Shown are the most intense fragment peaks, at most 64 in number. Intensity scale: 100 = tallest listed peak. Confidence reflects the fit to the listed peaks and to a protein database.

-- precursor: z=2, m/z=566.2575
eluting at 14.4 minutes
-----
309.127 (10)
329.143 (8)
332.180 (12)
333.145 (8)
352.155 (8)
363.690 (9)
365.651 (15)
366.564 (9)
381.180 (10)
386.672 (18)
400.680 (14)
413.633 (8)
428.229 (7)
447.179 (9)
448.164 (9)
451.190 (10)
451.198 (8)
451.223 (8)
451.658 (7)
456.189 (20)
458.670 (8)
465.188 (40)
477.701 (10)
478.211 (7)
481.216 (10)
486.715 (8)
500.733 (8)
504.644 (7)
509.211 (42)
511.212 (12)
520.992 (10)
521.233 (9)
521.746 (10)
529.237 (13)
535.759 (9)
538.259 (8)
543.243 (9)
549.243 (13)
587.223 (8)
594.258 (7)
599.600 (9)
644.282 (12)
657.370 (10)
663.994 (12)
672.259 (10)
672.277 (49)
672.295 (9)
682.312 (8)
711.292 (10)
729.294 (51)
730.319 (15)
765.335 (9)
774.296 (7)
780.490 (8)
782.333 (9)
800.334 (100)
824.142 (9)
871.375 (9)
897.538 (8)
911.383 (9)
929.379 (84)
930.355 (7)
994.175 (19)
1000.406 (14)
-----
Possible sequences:
  GGHGAEYGAEAL (0.99)
Mods: none
Mass error: +1.1 ppm
Cleavages seen: 7 of 11
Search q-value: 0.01
Measured neutral mass: 1130.500 Da
Residues the ladder does not order: G1-G4, A5-E6
Fragment ions: {"309.13": "b4+", "329.14": "internal GAEA", "332.18": "y3+", "456.19": "b10-H2O++", "465.19": "b10++", "481.22": "a6+", "509.21": "b6+", "644.28": "a7+", "672.28": "b7+", "711.29": "b8-H2O+", "729.29": "b8+", "782.33": "b9-H2O+", "800.33": "b9+", "929.38": "b10+", "1000.41": "b11+"}

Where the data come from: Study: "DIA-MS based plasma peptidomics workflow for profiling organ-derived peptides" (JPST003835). Sampled organism(s): Mus musculus. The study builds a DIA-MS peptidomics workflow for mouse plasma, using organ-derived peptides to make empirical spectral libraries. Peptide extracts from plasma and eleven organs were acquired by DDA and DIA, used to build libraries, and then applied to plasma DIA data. Recorded for this sample: material: plasma; extract: endogenous peptide extract. The peptides were analyzed without enzymatic digestion. Recorded on timsTOF HT.